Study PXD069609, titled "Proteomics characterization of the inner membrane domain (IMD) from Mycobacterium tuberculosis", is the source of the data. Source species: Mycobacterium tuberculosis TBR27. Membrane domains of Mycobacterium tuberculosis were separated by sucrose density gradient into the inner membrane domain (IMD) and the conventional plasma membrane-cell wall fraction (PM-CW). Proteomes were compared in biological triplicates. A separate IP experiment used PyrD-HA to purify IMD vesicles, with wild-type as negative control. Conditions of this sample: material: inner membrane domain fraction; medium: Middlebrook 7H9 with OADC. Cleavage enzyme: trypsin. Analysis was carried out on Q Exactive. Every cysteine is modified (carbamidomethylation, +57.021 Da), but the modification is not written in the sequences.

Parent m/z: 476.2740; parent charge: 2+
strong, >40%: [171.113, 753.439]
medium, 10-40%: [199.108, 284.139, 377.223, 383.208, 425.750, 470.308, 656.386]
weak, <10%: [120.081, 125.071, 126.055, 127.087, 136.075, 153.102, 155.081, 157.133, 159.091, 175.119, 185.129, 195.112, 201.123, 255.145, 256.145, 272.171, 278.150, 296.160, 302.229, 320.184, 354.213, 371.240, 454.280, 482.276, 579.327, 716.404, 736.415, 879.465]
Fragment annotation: 175.119 is y1, 272.171 is y2, 371.240 is y3, 470.308 is y4, 656.386 is y5, 753.439 is y6, 377.223 is y6++, 425.750 is y7++, 199.108 is b2, 296.160 is b3, 255.145 is y2-NH3, 354.213 is y3-NH3, 320.184 is y5-NH3++, 736.415 is y6-NH3, 278.150 is b3-H2O, 171.113 is a2, 195.112 is internal PP, 256.145 is internal PW-CO, 284.139 is internal PW, 383.208 is internal PWV, 482.276 is internal PWVV, 579.327 is internal PPWVV, 159.091 is imm(W)
Candidate: TPPWVVPR
Match probability: 0.99
Next best: none
Molecular formula: C46H70N12O10 | Theoretical neutral mass: 950.5338 Da | Precursor mass error: -0.4 ppm | Share of listed intensity explained: 92% | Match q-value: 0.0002 | Precursor neutral mass: 950.533 Da | Order not fixed by the main ion series: none